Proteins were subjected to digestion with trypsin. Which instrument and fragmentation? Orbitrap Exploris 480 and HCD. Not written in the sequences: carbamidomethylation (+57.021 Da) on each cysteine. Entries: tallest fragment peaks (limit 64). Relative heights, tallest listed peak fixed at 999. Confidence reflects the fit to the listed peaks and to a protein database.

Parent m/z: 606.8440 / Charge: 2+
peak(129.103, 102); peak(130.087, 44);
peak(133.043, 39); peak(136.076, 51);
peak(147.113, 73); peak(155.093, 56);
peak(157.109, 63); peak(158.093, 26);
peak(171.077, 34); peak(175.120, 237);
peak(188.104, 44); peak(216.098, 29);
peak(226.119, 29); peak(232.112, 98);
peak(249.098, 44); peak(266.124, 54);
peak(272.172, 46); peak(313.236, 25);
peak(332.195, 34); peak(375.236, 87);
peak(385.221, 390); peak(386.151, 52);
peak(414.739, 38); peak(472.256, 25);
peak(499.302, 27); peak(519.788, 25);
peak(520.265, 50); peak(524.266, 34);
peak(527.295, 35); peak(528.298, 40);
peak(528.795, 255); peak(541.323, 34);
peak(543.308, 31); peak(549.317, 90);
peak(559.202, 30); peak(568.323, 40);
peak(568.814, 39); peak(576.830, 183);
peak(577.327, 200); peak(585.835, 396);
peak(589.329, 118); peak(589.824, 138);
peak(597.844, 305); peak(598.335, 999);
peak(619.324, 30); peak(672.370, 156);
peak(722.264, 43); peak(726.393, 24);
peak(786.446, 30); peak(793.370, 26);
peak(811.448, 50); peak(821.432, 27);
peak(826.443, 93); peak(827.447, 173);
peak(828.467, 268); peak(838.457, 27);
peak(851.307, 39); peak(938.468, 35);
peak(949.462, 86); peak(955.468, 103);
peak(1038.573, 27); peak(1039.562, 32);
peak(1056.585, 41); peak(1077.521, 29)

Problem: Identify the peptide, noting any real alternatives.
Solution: RLDRPAESLR
ID confidence: firm

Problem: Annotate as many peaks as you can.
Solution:
mz,ion
598.335,p-NH3++
385.221,b3+
597.844,p-H2O++
828.467,y7+
528.795,y9++
175.120,y1+
672.370,y6+
375.236,y3+
157.109,y1-H2O+
811.448,y7-NH3+
1056.585,y9+
414.739,y7++
541.323,b4+
1039.562,y9-NH3+
838.457,b7+
821.432,b7-NH3+
1038.573,b9+
158.093,y1-NH3+
519.788,b9++
472.256,y8++